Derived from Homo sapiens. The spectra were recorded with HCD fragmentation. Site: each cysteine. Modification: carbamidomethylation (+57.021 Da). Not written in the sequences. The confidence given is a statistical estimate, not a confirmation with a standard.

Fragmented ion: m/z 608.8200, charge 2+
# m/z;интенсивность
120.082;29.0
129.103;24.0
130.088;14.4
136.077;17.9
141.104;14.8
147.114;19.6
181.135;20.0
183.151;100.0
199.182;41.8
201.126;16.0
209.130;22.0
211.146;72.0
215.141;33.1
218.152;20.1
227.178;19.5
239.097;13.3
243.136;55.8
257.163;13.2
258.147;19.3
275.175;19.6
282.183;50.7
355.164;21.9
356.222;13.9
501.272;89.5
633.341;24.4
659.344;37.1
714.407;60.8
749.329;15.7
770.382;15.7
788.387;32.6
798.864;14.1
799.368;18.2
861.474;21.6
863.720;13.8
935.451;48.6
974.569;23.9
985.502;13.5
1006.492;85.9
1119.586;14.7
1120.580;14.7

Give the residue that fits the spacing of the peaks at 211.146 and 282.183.
Gap of 71.037 observed, consistent with residue mass 71.037 for alanine (A).

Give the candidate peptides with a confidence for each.
* PLAFEGTPEQK [near certain]

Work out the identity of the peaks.
  147.114 y1
  275.175 y2
  501.272 y4
  659.344 y6
  788.387 y7
  935.451 y8
  1006.492 y9
  1119.586 y10
  211.146 b2
  282.183 b3
  129.103 y1-H2O
  130.088 y1-NH3
  257.163 y2-H2O
  258.147 y2-NH3
  770.382 y7-H2O
  183.151 a2
  355.164 internal-PEQ
  120.082 imm F
  1120.580 y10 isotope

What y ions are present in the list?
y1, y2, y4, y6, y7, y8, y9 and y10.

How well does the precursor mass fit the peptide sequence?
Computed m/z 608.8141, giving +9.8 ppm error.